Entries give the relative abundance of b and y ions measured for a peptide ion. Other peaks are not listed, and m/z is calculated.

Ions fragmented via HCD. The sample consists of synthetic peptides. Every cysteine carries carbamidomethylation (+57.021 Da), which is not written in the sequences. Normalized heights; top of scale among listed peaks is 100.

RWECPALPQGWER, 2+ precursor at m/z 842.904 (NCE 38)
m/z 175.12 (I 100) y1+,
m/z 304.16 (I 4) y2+,
m/z 343.19 (I 7) b2+,
m/z 472.23 (I 38) b3+,
m/z 547.26 (I 13) y4+,
m/z 632.26 (I 22) b4+,
m/z 675.32 (I 4) y5+,
m/z 772.37 (I 67) y6+,
m/z 800.35 (I 33) b6+,
m/z 885.46 (I 84) y7+,
m/z 913.43 (I 64) b7+,
m/z 956.49 (I 11) y8+,
m/z 1053.55 (I 62) y9+,
m/z 1138.55 (I 7) b9+,
m/z 1195.57 (I 16) b10+,
m/z 1213.58 (I 33) y10+,
m/z 1342.62 (I 20) y11+,
m/z 1510.69 (I 4) b12+,
m/z 1528.70 (I 20) y12+

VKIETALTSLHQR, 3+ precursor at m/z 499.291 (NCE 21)
m/z 228.17 (I 13) b2+,
m/z 578.31 (I 20) y10++,
m/z 634.85 (I 100) y11++

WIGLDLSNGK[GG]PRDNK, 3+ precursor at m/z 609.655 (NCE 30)
m/z 147.11 (I 7) y1+,
m/z 261.16 (I 22) y2+,
m/z 300.17 (I 4) b2+,
m/z 565.29 (I 10) y9++,
m/z 621.83 (I 17) y10++,
m/z 629.34 (I 20) y5+,
m/z 679.34 (I 16) y11++,
m/z 735.89 (I 8) y12++,
m/z 764.40 (I 100) y13++,
m/z 820.94 (I 21) y14++,
m/z 899.46 (I 5) b8+,
m/z 928.50 (I 7) y7+,
m/z 1042.54 (I 5) y8+,
m/z 1129.57 (I 5) y9+

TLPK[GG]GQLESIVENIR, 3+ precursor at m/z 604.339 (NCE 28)
m/z 175.12 (I 1) y1+,
m/z 215.14 (I 17) b2+,
m/z 315.68 (I 2) y5++,
m/z 402.25 (I 3) y3+,
m/z 531.29 (I 13) y4+,
m/z 630.36 (I 27) y5+,
m/z 739.41 (I 2) b6+,
m/z 743.44 (I 5) y6+,
m/z 750.41 (I 2) y12++,
m/z 798.94 (I 100) y13++,
m/z 830.47 (I 16) y7+,
m/z 959.52 (I 4) y8+,
m/z 981.54 (I 1) b8+,
m/z 1068.57 (I 2) b9+,
m/z 1257.68 (I 3) y11+

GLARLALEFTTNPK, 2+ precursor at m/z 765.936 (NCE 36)
m/z 147.11 (I 19) y1+,
m/z 171.11 (I 6) b2+,
m/z 242.15 (I 4) b3+,
m/z 244.17 (I 100) y2+,
m/z 358.21 (I 14) y3+,
m/z 398.25 (I 8) b4+,
m/z 412.75 (I 4) b8++,
m/z 459.26 (I 6) y4+,
m/z 486.29 (I 2) b9++,
m/z 511.34 (I 2) b5+,
m/z 536.81 (I 1) b10++,
m/z 560.30 (I 5) y5+,
m/z 582.37 (I 6) b6+,
m/z 695.46 (I 12) b7+,
m/z 707.37 (I 7) y6+,
m/z 824.50 (I 37) b8+,
m/z 949.50 (I 2) y8+,
m/z 971.57 (I 17) b9+,
m/z 1020.54 (I 4) y9+,
m/z 1072.61 (I 11) b10+,
m/z 1133.62 (I 4) y10+,
m/z 1173.66 (I 13) b11+,
m/z 1287.71 (I 50) b12+